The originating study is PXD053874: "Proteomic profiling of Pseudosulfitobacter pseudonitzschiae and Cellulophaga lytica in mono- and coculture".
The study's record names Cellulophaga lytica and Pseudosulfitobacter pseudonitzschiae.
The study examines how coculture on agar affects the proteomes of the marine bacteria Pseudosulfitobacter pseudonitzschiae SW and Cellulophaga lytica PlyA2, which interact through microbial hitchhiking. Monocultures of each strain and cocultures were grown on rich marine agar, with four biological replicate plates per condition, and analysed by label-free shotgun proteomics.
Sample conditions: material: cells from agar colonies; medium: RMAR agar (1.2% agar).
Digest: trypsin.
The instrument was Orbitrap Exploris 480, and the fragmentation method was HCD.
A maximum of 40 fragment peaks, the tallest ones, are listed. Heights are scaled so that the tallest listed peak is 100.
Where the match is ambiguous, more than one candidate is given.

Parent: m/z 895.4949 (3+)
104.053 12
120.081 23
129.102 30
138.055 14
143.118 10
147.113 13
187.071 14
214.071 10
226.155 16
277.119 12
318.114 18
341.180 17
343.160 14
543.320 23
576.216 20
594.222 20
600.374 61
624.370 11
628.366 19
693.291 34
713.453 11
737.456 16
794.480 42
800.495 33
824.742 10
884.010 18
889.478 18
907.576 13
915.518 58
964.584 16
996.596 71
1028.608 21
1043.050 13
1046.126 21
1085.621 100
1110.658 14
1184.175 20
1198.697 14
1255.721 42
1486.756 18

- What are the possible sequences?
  {"EGMFEVPKPLSTLGIGIDSLPDKIK": "99%"}

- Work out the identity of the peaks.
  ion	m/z
Imm-M	104.053
Imm-F	120.081
y1-H2O	129.102
y1	147.113
b2	187.071
int(PK)	226.155
int(FE)	277.119
b3	318.114
int(PDK)	341.180
y10++	543.320
b5-H2O	576.216
b5	594.222
y5	600.374
int(PKPLST)	624.370
y12++	628.366
b6	693.291
y6	713.453
y7	800.495
y17++	884.010
precursor-H2O+++	889.478
y8	915.518
y19++	996.596
y9	1028.608
b20++	1043.050
y20++	1046.126
y10	1085.621
y21++	1110.658
y22++	1184.175
y11	1198.697
y12	1255.721
b14	1486.756